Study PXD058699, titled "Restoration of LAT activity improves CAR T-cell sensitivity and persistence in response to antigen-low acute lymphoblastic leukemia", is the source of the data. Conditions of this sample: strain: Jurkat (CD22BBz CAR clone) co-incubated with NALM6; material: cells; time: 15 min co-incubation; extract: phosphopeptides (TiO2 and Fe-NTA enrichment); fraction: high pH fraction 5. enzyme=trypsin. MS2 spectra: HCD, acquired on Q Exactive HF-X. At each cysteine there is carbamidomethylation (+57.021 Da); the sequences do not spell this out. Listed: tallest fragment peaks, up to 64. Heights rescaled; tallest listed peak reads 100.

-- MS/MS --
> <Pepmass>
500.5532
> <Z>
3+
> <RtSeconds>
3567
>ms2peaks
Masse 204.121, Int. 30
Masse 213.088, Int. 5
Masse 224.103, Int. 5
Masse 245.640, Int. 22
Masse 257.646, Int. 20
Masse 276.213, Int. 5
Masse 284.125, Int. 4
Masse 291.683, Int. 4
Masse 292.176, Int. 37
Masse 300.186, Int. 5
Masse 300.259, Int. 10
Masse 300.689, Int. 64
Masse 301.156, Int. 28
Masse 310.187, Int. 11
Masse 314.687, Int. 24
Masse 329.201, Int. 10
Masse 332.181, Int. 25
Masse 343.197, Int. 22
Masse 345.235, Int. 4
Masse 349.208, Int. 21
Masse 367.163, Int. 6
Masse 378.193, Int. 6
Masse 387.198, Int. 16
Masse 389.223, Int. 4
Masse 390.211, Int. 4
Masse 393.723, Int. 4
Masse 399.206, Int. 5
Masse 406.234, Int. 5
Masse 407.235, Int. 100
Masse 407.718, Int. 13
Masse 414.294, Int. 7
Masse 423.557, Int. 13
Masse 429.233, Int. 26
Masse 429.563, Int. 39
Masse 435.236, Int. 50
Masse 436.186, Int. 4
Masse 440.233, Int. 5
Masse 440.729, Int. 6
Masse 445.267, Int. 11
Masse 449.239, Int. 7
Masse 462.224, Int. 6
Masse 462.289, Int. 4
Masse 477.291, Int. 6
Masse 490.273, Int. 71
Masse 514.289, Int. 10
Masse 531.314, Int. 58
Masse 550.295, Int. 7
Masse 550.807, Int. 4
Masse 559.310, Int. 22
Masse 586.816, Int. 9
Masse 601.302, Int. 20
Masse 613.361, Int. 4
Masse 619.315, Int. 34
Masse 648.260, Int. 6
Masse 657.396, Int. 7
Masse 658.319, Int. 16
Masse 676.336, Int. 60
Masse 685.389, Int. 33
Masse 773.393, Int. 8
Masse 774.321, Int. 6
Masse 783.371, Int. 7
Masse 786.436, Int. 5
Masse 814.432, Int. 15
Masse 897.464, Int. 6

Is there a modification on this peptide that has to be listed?
Yes. Modification list: a heavy SILAC label on R2, phosphorylation on S4, phosphorylation on T8 and a heavy SILAC label on R11.

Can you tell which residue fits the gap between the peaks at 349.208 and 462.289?
Delta = 113.081; match: leucine or isoleucine (L/I) (residue mass 113.084).

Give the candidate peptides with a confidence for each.
WR[+6.0201]LS[+79.9663]PGET[+79.9663]PER[+6.0201] (0.99)

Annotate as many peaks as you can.
y2 +ER[+6.0201] (310.187); y3 +P (407.235); y3^2 (204.121); y6 +GET[+79.9663] (774.321); y7^2 +P (436.186); b2 +WR[+6.0201] (349.208); b3 +L (462.289); b6 +S[+79.9663]PG (783.371); y2-H2O (292.176); y3-H2O (389.223); y3-NH3 (390.211); y4-H3PO4 (490.273); y4-H3PO4^2 (245.640); y5-H3PO4 (619.315); y6-H3PO4 (676.336); y7-H3PO4 (773.393); y7-H3PO4^2 (387.198); b2-NH3 (332.181); b3-NH3 (445.267); b4-H3PO4 (531.314); b5-H3PO4^2 (314.687); b6-H3PO4 (685.389); b6-H3PO4^2 (343.197); b7-H3PO4 (814.432); b7-H3PO4^2 (407.718); R[+6.0201]L internal (276.213); PGE internal (284.125)

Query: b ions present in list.
b2, b3 and b6.

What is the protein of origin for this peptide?
Phostensin (PPP1R18, Q6NYC8), residues 192 to 202.

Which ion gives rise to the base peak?
The annotation at m/z 407.235 is y3, which stands for the last 3 residues (PER), charge 1+.

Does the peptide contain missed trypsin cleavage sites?
No, none.